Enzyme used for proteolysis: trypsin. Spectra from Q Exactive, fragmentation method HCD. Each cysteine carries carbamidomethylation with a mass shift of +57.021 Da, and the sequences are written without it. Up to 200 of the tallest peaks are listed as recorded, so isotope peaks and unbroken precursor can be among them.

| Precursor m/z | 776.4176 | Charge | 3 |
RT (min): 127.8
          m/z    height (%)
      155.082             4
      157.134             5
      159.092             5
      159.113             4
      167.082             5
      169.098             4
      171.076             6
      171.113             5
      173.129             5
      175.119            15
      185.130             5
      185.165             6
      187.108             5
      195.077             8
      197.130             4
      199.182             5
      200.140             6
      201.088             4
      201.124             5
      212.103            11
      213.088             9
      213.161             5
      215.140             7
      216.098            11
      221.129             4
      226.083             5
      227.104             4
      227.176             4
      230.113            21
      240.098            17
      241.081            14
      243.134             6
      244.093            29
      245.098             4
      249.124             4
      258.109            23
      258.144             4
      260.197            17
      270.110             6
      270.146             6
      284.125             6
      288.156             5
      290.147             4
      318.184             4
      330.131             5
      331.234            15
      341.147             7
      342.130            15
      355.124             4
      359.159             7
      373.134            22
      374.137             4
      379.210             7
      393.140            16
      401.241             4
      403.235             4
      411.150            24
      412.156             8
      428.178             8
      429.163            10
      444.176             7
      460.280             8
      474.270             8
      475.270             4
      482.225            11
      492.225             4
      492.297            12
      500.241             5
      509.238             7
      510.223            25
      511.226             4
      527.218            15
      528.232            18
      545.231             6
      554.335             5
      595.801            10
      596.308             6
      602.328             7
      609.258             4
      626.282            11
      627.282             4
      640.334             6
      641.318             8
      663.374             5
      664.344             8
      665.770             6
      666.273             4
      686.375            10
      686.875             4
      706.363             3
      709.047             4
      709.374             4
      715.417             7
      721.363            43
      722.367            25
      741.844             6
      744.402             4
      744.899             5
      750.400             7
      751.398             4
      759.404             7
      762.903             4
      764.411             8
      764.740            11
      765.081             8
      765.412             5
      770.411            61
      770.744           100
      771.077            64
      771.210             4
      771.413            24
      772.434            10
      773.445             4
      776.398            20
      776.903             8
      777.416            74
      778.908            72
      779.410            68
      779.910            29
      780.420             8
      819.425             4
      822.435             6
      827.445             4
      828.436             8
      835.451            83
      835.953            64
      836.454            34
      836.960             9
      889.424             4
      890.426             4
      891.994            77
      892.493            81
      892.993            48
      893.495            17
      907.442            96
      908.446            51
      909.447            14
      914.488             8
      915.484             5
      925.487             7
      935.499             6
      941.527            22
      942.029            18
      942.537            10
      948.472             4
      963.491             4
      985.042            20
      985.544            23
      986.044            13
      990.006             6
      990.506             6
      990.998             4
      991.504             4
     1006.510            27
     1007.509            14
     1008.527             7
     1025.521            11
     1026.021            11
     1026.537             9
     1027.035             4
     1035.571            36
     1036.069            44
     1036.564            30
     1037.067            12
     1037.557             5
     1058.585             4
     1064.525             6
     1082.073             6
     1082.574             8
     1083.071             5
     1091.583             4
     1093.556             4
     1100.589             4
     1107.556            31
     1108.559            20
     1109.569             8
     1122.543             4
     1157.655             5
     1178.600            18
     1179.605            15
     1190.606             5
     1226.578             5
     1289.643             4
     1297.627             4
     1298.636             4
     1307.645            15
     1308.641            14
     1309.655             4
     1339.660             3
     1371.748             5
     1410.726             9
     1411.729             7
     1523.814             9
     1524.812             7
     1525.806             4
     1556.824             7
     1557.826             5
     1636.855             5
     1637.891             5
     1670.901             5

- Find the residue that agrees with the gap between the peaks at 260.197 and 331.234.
  Delta = 71.037; match: alanine (A) (residue mass 71.037).

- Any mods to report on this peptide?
  The answer is no.

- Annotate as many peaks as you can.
  260.20 (y2 +LK); 331.23 (y3 +A); 460.28 (y4 +E); 914.49 (y8); 1371.75 (y12); 686.38 (y12^2); 750.40 (y13^2 +Q); 1556.82 (y14 +G); 778.91 (y14^2); 835.45 (y15^2 +L); 891.99 (y16^2 +I); 941.53 (y17^2 +V); 985.04 (y18^2 +S); 1035.57 (y19^2 +T); 258.11 (b2 +QE); 359.16 (b3 +T); 828.44 (b8); 1091.58 (y20-NH3^2); 240.10 (b2-H2O); 241.08 (b2-NH3); 341.15 (b3-H2O); 342.13 (b3-NH3); 428.18 (b4-H2O); 429.16 (b4-NH3); 528.23 (b5-NH3); 640.33 (b6-H2O); 641.32 (b6-NH3); 925.49 (b17-H2O^2); 990.01 (b18-H2O^2); 1025.52 (b19-H2O^2); 1082.07 (b20-H2O^2); 230.11 (a2); 770.41 (parent-H2O^3); 770.74 (parent-NH3^3); 157.13 (int(AL-CO)); 159.11 (int(SV-CO)); 169.10 (int(SV-H2O)); 171.11 (int(LG)); 185.13 (int(AL)); 185.17 (int(VI-CO)); 187.11 (int(SV)); 199.18 (int(IL-CO)); 201.09 (int(EA)); 213.16 (int(VI)); 227.10 (int(PE)); 227.18 (int(IL)); 270.15 (int(TSV-H2O)); 288.16 (int(TSV)); 330.13 (int(EEA)); 401.24 (int(TSVI)); 686.88 (y12^2+i); 771.08 (parent-NH3^3+i); 771.41 (parent-NH3^3+2i); 779.41 (y14^2+i); 779.91 (y14^2+2i); 835.95 (y15^2+i); 836.45 (y15^2+2i); 836.96 (y15^2+3i); 892.49 (y16^2+i); 892.99 (y16^2+2i); 893.50 (y16^2+3i); 915.48 (y8+i); 942.03 (y17^2+i); 942.54 (y17^2+2i); 985.54 (y18^2+i); 986.04 (y18^2+2i); 990.51 (b18-H2O^2+i); 1026.02 (b19-H2O^2+i); 1036.07 (y19^2+i); 1036.56 (y19^2+2i); 1037.07 (y19^2+3i); 1082.57 (b20-H2O^2+i); 1083.07 (b20-H2O^2+2i); 1557.83 (y14+i)

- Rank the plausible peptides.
  QETSVILGQGMLRPEVEEALK [confident]
Likely also present: NEEATVWGGDIFGR (2+, m/z 775.87): 175.12 (y1); 244.09 (b2); 373.13 (b3); 379.21 (y3); 444.18 (b4); 492.30 (y4); 664.34 (y6); 721.36 (y7); 907.44 (y8); 1006.51 (y9); 1107.56 (y10); 1178.60 (y11); 1307.65 (y12)